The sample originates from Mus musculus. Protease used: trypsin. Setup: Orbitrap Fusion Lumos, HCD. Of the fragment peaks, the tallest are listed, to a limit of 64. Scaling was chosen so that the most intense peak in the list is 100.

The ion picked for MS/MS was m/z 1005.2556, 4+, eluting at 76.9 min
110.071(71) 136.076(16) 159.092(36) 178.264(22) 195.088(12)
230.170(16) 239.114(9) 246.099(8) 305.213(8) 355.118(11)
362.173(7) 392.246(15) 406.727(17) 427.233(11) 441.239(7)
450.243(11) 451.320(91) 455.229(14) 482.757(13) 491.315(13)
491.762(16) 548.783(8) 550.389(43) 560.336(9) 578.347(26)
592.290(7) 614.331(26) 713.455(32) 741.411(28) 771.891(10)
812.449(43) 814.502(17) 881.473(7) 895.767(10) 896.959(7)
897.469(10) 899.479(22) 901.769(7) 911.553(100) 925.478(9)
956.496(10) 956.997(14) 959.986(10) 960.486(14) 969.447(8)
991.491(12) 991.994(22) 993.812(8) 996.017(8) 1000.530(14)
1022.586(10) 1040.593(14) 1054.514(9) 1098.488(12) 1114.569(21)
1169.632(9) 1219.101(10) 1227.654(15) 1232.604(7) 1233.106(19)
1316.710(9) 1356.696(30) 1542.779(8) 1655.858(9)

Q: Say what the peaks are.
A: y1 = 451.320, y2 = 550.389, y3 = 713.455, y4 = 814.502, y5 = 911.553, y6 = 1040.593, y7 = 1169.632, y8 = 1316.710, y13++ = 956.496, b1 = 392.246, b2 = 491.315, b3 = 578.347, b4 = 741.411, b5 = 812.449, b6 = 899.479, b7 = 1000.530, b8 = 1114.569, b9 = 1227.654, b10 = 1356.696, b11 = 1542.779, b12 = 1655.858, b13++ = 896.959, b14++ = 925.478, b19++ = 1232.604, y6-H2O = 1022.586, y14-H2O++ = 996.017, b3-H2O = 560.336, b6-H2O = 881.473, internal HG = 195.088, internal HT = 239.114, internal HGC[Carbamidomethyl] = 355.118, internal PTY = 362.173, internal PPPY = 455.229, internal PPPYH = 592.290, immonium H = 110.071, immonium Y = 136.076, immonium W = 159.092, intact tag = 305.213, b13++ M+1 = 897.469, y13++ M+1 = 956.997, b19++ M+1 = 1233.106

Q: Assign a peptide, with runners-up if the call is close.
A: [TMTpro]-SVSYASTNLEWLHGC[Carbamidomethyl]PPPYHTFEEPTYVK[TMTpro] (very high, 99%)